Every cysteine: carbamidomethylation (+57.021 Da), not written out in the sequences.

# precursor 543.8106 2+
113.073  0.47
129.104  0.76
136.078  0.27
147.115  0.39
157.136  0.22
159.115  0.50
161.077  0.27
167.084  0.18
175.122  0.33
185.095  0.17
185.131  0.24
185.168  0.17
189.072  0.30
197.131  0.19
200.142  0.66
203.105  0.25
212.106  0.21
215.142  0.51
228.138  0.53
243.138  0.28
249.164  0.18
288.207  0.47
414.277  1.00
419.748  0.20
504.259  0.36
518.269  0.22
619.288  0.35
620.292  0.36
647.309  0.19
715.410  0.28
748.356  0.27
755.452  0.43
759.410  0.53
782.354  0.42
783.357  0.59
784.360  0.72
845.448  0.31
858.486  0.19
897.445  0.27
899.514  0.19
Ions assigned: 414.277 y4; 755.452 y8; 147.115 y1; 185.131 b2; 157.136 a2
Candidates:
- IAM[Oxidation]GNAVPAVK | probable, 90%
Modifications: oxidation on M3; Error: +15.0 ppm; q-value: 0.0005; Protein match: Sugar-phosphatase (CKN69_08845, A0A7Z8CZP3); Residues: 235-245; Species: Carnobacterium divergens; Neutral mass: 1085.607 Da; Order taken from the database: I1-A2, G4-V7, P8-V10

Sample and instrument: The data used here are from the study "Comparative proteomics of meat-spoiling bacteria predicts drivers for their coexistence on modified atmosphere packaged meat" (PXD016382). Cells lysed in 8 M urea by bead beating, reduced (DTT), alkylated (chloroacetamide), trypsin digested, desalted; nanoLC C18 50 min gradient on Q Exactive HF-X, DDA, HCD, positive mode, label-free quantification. For digestion, trypsin was used. Instrument = Q Exactive HF-X; fragmentation = HCD.